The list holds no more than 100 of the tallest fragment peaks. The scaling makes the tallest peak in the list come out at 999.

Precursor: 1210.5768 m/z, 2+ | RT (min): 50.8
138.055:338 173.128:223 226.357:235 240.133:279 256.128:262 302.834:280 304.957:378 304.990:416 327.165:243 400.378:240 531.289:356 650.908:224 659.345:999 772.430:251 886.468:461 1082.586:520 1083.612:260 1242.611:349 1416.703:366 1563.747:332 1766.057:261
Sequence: TVSPAANSEFSSC(cam)PVNLGAQQQK
Confidence in the match: 90%
Calculated mass: 2419.1438 Da | Matched intensity: 64% | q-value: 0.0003
Fragment assignments:
a2: 173.128
int PAA: 240.133
int SPA: 256.128
int SPAA: 327.165
y4: 531.289
y6: 659.345
y7: 772.430
y8: 886.468
y10: 1082.586
y11: 1242.611
y13: 1416.703
y14: 1563.747

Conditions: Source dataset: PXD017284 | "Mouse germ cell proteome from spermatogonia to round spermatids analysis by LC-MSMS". organism=Mus musculus. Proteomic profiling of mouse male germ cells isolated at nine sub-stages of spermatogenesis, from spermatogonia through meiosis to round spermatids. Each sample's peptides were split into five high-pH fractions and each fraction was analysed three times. Sample conditions: material: male germ cells; fraction: fraction 3. The peptides result from digestion with trypsin. Instrument and fragmentation method: Q Exactive HF, HCD.